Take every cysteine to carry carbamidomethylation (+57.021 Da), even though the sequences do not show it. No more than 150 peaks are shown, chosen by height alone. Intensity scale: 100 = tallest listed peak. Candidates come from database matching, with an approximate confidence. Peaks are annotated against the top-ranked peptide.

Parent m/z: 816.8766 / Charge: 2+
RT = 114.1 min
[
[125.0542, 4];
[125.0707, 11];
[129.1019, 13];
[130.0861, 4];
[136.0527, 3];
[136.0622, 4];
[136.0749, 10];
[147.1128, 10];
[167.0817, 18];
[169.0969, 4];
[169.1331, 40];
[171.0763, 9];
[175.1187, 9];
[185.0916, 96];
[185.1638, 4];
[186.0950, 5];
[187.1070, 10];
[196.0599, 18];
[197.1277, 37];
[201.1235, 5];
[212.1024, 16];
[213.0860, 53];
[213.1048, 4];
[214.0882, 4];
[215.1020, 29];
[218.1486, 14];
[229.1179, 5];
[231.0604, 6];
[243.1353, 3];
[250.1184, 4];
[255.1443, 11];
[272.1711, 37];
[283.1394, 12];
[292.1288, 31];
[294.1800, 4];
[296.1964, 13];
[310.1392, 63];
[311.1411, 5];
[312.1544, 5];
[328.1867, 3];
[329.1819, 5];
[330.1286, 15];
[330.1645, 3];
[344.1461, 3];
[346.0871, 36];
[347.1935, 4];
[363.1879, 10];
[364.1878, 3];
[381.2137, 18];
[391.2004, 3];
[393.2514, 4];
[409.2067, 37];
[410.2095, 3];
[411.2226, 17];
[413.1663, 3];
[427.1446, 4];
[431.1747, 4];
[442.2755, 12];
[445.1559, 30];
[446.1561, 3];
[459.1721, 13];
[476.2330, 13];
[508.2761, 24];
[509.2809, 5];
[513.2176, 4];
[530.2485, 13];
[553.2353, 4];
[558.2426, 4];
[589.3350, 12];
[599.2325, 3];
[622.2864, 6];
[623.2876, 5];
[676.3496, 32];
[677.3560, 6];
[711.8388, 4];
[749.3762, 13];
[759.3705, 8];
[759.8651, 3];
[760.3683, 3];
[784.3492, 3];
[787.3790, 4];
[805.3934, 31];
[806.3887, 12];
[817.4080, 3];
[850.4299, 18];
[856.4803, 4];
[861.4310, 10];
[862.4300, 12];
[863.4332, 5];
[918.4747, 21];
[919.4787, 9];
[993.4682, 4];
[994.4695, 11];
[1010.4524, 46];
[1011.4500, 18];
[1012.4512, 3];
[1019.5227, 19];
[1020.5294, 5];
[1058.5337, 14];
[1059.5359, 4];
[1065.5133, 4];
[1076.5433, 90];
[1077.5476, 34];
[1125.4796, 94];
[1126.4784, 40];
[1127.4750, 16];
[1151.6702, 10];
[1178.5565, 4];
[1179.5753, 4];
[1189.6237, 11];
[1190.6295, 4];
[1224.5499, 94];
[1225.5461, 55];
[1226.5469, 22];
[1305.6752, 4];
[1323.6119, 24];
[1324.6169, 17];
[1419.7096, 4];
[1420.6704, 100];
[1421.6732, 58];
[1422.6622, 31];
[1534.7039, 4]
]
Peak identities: 169.1331: internal-PV-CO | 175.1187: y1 | 185.0916: a2 | 186.0950: a2 isotope | 187.1070: internal-VD-CO | 197.1277: internal-PV | 213.0860: b2 | 214.0882: b2 isotope | 215.1020: internal-VD | 255.1443: y2-NH3 | 272.1711: y2 | 292.1288: b3-H2O | 294.1800: internal-PPV | 296.1964: internal-PVV | 310.1392: b3 | 311.1411: b3 isotope | 381.2137: a4 | 391.2004: b4-H2O | 393.2514: internal-PPVV | 409.2067: b4 | 410.2095: b4 isotope | 411.2226: internal-PVVD | 442.2755: y4 | 508.2761: b5 | 509.2809: b5 isotope | 749.3762: y6 | 759.3705: y13^2 | 759.8651: y13^2 isotope | 760.3683: y13^2 2nd isotope | 850.4299: y7 | 1010.4524: y8 | 1011.4500: y8 isotope | 1012.4512: y8 2nd isotope | 1125.4796: y9 | 1126.4784: y9 isotope | 1127.4750: y9 2nd isotope | 1224.5499: y10 | 1225.5461: y10 isotope | 1226.5469: y10 2nd isotope | 1323.6119: y11 | 1324.6169: y11 isotope | 1420.6704: y12 | 1421.6732: y12 isotope
Top candidate: DPPVVDCTCFGLPR
Est. probability: 99%
PTMs: only the fixed ones; Precursor error: -3.0 ppm; Source protein: Vesicular glutamate transporter 1 (Slc17a7, Q3TXX4); Residues: 48-61; Taxon: Mus musculus; Order not fixed by the main ion series: C9-F10, G11-L12

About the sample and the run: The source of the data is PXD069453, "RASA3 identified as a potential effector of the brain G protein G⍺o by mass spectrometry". Sample organism: Mus musculus. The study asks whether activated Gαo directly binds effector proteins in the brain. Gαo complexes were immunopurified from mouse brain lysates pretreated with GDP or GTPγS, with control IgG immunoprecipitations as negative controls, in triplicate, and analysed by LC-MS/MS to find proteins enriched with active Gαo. The digesting enzyme was trypsin. Analysis was carried out on Q Exactive Plus.